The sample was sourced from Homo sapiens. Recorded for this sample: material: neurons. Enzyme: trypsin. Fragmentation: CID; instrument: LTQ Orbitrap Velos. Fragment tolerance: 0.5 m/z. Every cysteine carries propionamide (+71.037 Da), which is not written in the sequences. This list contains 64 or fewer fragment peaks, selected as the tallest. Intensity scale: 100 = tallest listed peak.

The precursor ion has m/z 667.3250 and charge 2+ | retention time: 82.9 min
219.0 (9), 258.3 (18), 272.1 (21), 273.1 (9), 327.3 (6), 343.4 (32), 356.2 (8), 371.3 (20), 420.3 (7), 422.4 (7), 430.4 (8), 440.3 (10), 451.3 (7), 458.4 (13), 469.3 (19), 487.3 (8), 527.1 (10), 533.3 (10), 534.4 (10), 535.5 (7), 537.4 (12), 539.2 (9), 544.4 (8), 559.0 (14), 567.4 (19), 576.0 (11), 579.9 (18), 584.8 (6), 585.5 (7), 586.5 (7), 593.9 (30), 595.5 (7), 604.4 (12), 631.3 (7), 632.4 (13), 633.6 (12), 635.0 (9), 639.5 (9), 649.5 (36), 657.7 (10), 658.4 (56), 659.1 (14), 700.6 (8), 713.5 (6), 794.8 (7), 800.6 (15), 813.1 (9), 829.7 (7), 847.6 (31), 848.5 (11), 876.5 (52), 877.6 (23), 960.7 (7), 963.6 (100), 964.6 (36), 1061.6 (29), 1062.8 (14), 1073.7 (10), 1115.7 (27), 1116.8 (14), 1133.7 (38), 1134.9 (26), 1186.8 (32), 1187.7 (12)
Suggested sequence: SLGISPFHEFAE
Est. probability: 0.99
Runners-up: nothing close
Error: +0.3 ppm
Backbone bonds with an ion: 8 of 11
Species: Bos taurus
Stretches of unproven order: S1-L2, P6-F7, E9-F10
Assigned peaks: 632.4 [y5] | 876.5 [y7] | 963.6 [y8] | 1133.7 [y10] | 567.4 [y10(2+)] | 258.3 [b3] | 371.3 [b4] | 458.4 [b5] | 420.3 [b8(2+)] | 1115.7 [b10] | 1186.8 [b11] | 593.9 [b11(2+)] | 440.3 [b5-H2O] | 537.4 [b6-H2O] | 343.4 [a4] | 430.4 [a5] | 658.4 [parent-H2O(2+)] | 877.6 [y7 13C] | 964.6 [y8 13C] | 1116.8 [b10 13C] | 1134.9 [y10 13C] | 1187.7 [b11 13C]